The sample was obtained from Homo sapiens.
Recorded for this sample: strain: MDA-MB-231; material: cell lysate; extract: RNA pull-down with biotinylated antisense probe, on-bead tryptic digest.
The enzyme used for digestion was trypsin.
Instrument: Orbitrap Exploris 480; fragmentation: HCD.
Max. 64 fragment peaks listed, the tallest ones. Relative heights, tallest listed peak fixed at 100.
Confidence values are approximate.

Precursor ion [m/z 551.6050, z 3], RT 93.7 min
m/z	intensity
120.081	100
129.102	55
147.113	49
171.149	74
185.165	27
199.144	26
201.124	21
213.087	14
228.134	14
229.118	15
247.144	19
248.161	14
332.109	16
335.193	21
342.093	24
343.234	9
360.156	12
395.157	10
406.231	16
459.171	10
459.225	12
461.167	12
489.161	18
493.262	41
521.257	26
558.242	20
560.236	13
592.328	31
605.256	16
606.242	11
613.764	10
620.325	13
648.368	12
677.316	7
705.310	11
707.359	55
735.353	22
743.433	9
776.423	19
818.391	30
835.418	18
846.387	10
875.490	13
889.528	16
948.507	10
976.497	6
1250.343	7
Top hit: VVS(+27.99)EDFLQDVSASTK
Estimated confidence: leaning, 80%
Neutral mass: 1651.793 Da
Fragment assignments: 120.081 F immonium, 129.102 y1-H2O, 147.113 y1, 171.149 a2, 199.144 b2, 248.161 y2, 335.193 y3, 406.231 y4, 459.171 int. VS(+27.99)ED, 493.262 y5, 558.242 b5, 592.328 y6, 677.316 a6, 705.310 b6, 707.359 y7, 818.391 b7, 835.418 y8, 948.507 y9